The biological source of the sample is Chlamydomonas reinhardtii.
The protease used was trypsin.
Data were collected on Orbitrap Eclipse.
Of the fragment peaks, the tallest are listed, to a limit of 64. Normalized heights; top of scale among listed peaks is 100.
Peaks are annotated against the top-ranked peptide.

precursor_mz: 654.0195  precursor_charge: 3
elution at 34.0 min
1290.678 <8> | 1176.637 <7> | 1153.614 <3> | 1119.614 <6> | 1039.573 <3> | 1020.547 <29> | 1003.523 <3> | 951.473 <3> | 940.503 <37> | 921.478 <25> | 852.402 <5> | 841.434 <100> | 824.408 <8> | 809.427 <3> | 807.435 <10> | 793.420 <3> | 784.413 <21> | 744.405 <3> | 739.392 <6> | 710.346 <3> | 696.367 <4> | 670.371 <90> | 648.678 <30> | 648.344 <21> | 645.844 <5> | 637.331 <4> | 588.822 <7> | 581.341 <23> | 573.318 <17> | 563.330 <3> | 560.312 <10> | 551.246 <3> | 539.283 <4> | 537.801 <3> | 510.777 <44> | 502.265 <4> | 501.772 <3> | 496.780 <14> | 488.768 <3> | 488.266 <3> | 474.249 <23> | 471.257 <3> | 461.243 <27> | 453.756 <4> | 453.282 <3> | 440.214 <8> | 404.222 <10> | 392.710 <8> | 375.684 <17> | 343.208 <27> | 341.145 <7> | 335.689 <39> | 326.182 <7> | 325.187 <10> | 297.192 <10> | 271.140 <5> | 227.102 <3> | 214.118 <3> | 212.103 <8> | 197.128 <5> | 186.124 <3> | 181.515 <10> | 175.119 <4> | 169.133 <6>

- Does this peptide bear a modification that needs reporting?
  No.

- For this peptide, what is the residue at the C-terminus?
  R (arginine).

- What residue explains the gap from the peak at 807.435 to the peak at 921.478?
  Measured gap 114.043 versus residue mass 114.043: a match to asparagine (N).

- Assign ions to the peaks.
  y(1)+ 175.119
y(3)+ 343.208
y(4)+ 474.249
y(5)+ 573.318
y(6)+ 670.371
y(6)++ 335.689
y(7)+ 784.413
y(7)++ 392.710
y(8)+ 841.434
y(9)+ 940.503
y(10)+ 1039.573
y(11)+ 1153.614
b(3)+ 212.103
b(4)+ 325.187
b(5)+ 453.282
b(6)+ 581.341
b(8)+ 807.435
b(8)++ 404.222
b(9)+ 921.478
b(9)++ 461.243
b(10)+ 1020.547
b(10)++ 510.777
b(11)+ 1119.614
b(11)++ 560.312
b(12)+ 1176.637
b(12)++ 588.822
b(13)+ 1290.678
b(13)++ 645.844
b(16)++ 809.427
y(3)-NH3+ 326.182
y(8)-NH3+ 824.408
b(6)-H2O+ 563.330
b(10)-NH3+ 1003.523
b(10)-H2O++ 501.772
b(10)-NH3++ 502.265
b(13)-NH3++ 637.331
a(4)+ 297.192
prec-NH3+++ 648.344
int(PV-CO) 169.133
int(NV-CO) 186.124
int(PV) 197.128
int(NV) 214.118
int(PE) 227.102
int(VGN) 271.140
int(PEN) 341.145
int(PENV) 440.214
int(PENVV) 539.283
prec-NH3+++ 13C 648.678

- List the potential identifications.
  #1 GGPLKQPENVVGNPVMPAR [high, 99%]

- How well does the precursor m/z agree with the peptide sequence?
  Calculation gives m/z 654.0193, hence an error of +0.3 ppm.

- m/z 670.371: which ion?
  m/z 670.371 corresponds to y(6)+, i.e. the last 6 residues (PVMPAR), charge 1+.